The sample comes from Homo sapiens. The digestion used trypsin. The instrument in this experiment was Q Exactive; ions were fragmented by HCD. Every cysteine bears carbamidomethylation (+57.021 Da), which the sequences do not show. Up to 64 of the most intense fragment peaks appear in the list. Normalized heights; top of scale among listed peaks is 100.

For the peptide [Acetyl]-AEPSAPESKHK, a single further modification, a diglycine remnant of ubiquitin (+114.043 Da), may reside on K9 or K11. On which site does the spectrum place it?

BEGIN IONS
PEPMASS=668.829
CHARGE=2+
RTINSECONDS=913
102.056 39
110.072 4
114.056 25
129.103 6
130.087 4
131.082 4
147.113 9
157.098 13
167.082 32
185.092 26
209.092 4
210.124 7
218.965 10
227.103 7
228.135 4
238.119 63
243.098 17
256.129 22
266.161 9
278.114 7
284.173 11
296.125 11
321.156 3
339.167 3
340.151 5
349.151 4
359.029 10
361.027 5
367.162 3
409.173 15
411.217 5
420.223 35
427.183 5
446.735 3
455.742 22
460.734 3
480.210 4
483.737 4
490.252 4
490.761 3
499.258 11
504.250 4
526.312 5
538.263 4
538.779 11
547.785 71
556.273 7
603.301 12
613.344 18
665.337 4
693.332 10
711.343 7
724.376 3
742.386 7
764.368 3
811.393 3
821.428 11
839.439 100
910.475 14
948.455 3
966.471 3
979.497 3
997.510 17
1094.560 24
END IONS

On the basis of y1 at 147.113 and y2 at 284.173, the site that fits is K9, not K11. The modified site is K9, giving [Acetyl]-AEPSAPESK[GG]HK.

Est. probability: 99%
Fragment matches:
  102.056 Imm-E
  110.072 Imm-H
  114.056 b1
  129.103 y1-H2O
  130.087 y1-NH3
  147.113 y1
  157.098 internal-PS-CO
  167.082 internal-PS-H2O
  185.092 internal-PS
  209.092 internal-EP-H2O
  227.103 internal-EP
  238.119 internal-PSA-H2O
  243.098 b2
  256.129 internal-PSA
  266.161 y2-H2O
  284.173 y2
  340.151 b3
  409.173 b4-H2O
  411.217 y6-H2O 2+
  420.223 y6 2+
  427.183 b4
  446.735 y7-H2O 2+
  455.742 y7 2+
  480.210 b5-H2O
  490.252 y8-H2O 2+
  499.258 y8 2+
  526.312 y3
  538.779 y9-H2O 2+
  547.785 y9 2+
  556.273 internal-PESK[GG]
  603.301 y10-H2O 2+
  613.344 y4
  693.332 internal-PESK[GG]H
  724.376 y5-H2O
  742.386 y5
  821.428 y6-H2O
  839.439 y6
  910.475 y7
  979.497 y8-H2O
  997.510 y8
  1094.560 y9